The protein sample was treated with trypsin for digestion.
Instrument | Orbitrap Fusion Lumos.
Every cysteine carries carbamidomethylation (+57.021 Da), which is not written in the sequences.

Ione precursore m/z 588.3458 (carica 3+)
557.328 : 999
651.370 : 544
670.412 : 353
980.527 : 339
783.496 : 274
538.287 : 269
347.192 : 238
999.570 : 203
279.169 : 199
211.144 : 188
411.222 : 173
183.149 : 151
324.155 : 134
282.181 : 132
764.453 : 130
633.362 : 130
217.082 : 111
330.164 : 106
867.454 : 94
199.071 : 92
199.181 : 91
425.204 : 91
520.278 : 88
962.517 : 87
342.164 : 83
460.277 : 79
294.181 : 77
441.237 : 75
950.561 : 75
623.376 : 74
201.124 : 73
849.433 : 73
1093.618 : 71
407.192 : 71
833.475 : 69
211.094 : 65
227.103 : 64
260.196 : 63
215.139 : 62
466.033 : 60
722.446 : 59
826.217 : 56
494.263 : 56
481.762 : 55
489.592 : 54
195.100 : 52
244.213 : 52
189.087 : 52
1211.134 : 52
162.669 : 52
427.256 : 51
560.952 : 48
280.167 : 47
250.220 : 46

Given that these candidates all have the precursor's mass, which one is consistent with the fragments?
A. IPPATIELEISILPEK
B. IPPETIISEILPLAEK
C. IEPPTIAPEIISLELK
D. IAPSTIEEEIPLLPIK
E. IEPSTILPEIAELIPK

Answer: B (IPPETIISEILPLAEK).

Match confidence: 99%
Marked peaks:
557.328	y(5)
651.370	b(6)
670.412	y(6)
980.527	b(9)
783.496	y(7)
538.287	b(5)
347.192	y(3)
999.570	y(9)
279.169	y(5)^2+
211.144	b(2)
411.222	internal PLAE
183.149	a(2)
324.155	internal PPE
282.181	internal PLA
764.453	b(7)
633.362	b(6)-H2O
217.082	internal SE
330.164	y(3)-NH3
199.071	internal SE-H2O
425.204	internal PPET
520.278	b(5)-H2O
962.517	b(9)-H2O
460.277	y(4)
441.237	internal PETI
623.376	a(6)
201.124	internal IS
1093.618	b(10)
833.475	b(8)-H2O
227.103	internal PE
215.139	internal TI
189.087	internal SE-CO